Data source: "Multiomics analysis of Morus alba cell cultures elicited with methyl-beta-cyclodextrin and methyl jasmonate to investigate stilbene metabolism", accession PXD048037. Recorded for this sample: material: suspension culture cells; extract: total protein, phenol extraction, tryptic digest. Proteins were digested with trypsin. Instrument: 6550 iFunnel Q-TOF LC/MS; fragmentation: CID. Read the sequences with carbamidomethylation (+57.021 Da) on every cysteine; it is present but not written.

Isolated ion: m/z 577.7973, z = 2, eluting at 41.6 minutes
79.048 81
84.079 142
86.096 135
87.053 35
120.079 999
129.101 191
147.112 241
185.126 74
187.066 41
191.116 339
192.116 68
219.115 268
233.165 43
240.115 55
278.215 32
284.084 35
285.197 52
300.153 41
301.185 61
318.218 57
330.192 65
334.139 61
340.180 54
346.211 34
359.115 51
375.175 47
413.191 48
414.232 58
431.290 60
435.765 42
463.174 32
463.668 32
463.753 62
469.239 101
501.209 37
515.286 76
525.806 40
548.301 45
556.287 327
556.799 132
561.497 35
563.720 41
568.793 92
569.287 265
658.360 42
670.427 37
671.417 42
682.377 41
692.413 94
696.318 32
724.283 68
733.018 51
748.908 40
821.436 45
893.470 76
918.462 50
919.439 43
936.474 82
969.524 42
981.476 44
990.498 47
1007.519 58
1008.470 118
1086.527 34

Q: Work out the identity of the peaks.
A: 84.08 immonium K-17, 86.10 immonium L/I, 87.05 immonium N, 120.08 immonium F, 129.10 y1-18, 147.11 y1, 191.12 a2, 219.12 b2, 301.19 y2-17, 318.22 y2, 334.14 b3, 359.12 internal-DEN, 431.29 y3, 463.17 b4, 568.79 precursor-18(2+), 569.29 precursor-17(2+), 692.41 y5, 724.28 b6, 821.44 y6, 918.46 y7-18, 919.44 y7-17, 936.47 y7, 990.50 y8-17, 1007.52 y8, 1008.47 b8

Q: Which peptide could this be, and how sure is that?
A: FADENFIK[+43.0058]K
Estimated confidence: 90%
Also possible: none found

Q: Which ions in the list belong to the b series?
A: b2, b3, b4, b6 and b8.

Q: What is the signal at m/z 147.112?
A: m/z 147.112 is due to y1, that is, the last residue (K), charge 1+.

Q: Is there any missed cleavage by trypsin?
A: No missed sites.